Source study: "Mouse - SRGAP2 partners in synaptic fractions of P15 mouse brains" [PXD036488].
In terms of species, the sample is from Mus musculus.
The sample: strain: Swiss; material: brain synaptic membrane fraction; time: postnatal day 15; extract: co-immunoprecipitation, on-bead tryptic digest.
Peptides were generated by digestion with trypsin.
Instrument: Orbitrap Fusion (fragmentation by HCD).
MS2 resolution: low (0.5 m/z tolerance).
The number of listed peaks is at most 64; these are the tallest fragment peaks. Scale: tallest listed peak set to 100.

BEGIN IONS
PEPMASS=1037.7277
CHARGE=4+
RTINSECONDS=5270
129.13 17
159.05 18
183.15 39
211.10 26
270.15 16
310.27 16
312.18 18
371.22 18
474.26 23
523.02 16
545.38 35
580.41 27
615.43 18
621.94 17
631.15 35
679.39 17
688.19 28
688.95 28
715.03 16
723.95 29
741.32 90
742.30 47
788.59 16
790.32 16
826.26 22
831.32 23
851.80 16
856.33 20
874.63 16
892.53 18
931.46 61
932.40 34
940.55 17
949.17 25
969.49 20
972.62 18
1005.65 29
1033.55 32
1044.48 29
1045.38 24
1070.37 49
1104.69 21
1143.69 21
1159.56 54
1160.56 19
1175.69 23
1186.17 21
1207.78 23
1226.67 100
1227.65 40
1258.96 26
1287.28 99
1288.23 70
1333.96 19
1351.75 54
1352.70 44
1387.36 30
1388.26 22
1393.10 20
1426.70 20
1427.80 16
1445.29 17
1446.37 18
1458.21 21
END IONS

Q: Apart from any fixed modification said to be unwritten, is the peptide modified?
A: No.

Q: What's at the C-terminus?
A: Residue: histidine (H).

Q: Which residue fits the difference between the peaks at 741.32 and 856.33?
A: Measured gap 115.01 versus residue mass 115.03: a match to aspartate (D).

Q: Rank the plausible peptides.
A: GFLRAPSSDLDTDAEGDDFELLDQSELNQLDPASSRSH (firm, 99%)

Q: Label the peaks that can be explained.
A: 1287.28 y23^2+; 741.32 y7; 931.46 b9; 1351.75 y24^2+; 1159.56 b11; 1070.37 y19^2+ or b20^2+; 742.30 y7 iso1; 545.38 b5; 631.15 b12^2+; 932.40 b9 iso1; 1033.55 parent-H2O^4+; 1387.36 y25^2+; 1044.48 b10; 1005.65 b19^2+ or y18^2+; 723.95 b14^2+; 580.41 b11^2+; 1258.96 y22^2+; 949.17 y17^2+; 1045.38 b10 iso1; 474.26 b4; 1143.69 y20^2+; 856.33 y8; 969.49 y9; 1160.56 b11 iso1; 892.53 y16^2+; 371.22 y7^2+; 523.02 b10^2+; 788.59 b15^2+; 874.63 b17^2+